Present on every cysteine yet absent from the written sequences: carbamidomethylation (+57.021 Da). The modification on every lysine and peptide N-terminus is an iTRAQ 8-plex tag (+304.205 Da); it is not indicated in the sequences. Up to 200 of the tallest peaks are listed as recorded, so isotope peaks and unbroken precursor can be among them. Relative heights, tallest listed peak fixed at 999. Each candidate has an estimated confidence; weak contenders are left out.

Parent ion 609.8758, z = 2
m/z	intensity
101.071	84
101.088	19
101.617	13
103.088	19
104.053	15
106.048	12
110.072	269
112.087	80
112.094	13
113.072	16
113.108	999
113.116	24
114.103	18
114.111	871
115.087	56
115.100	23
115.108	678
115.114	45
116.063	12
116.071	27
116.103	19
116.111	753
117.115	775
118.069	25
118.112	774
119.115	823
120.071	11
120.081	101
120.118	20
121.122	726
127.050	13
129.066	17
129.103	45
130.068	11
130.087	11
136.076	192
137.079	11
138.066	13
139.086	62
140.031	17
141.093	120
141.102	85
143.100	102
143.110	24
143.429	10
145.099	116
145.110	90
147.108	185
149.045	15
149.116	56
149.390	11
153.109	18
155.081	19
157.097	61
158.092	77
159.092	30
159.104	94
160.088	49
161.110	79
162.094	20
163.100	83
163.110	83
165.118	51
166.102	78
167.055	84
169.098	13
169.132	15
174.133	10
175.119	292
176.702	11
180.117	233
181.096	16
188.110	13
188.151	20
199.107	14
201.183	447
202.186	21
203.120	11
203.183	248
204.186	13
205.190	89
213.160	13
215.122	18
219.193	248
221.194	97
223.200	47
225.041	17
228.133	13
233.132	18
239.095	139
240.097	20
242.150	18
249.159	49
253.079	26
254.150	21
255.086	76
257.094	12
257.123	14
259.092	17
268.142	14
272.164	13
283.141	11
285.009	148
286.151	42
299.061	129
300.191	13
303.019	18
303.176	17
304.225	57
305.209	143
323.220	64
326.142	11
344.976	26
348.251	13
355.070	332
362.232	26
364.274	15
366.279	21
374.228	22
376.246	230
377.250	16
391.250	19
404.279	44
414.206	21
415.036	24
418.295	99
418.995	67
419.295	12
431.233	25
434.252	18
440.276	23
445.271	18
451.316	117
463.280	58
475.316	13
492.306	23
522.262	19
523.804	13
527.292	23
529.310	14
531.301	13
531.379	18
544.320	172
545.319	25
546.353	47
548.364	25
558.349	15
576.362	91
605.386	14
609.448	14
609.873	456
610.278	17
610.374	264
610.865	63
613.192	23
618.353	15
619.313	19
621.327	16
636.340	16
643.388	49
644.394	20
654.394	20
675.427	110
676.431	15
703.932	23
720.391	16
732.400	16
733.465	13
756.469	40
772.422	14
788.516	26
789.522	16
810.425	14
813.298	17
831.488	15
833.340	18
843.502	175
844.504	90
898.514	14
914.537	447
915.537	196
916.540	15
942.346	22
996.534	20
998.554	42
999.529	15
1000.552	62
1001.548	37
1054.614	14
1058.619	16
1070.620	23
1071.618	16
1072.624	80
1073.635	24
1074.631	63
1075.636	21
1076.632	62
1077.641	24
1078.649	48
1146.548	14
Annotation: 113.11 is tag reporter, 114.11 is tag reporter, 119.12 is tag reporter, 117.12 is tag reporter, 118.11 is tag reporter, 116.11 is tag reporter, 121.12 is tag reporter, 115.11 is tag reporter, 609.87 is precursor(2+), 175.12 is y1, 610.37 is precursor(2+) iso1, 376.25 is b1, 843.50 is y7, 544.32 is y4, 305.21 is whole tag, 675.43 is b4, 576.36 is b3, 844.50 is y7 iso1, 101.07 is immonium Q, 112.09 is immonium R-17, 158.09 is y1-17, 463.28 is b2, 643.39 is y5, 115.11 is tag reporter, 286.15 is y2-17, 756.47 is y6, 788.52 is b5, 431.23 is y3, 548.36 is a3, 545.32 is y4 iso1, 113.12 is tag reporter, 527.29 is y4-17, 414.21 is y3-17, 644.39 is y5 iso1, 120.12 is tag reporter, 116.10 is tag reporter, 445.27 is b2-18, 114.10 is tag reporter, 303.18 is y2, 377.25 is b1 iso1, 789.52 is b5 iso1, 676.43 is b4 iso1, 558.35 is b3-18, 348.25 is a1
Peptide: ASLVLQQR
How sure: very strong
Mods: only the fixed ones
Molecular formula: C46[13C]7H95N16[15N]O15
Calculated mass: 1217.7399 Da
Precursor mass error: -2.3 ppm
Explained intensity: 54%
Neutral mass: 1217.737 Da
Order not shown by the fragments: none

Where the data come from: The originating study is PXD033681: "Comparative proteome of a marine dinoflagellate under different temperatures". Sample from Prorocentrum donghaiense. Sample conditions: material: cells; medium: K medium in filtered seawater (30 psu); itraq mix: 19, 22, 25 and 28 °C, two biological replicates each. The digest was prepared with trypsin. Mass spectrometer: Q Exactive. Fragmentation method: HCD.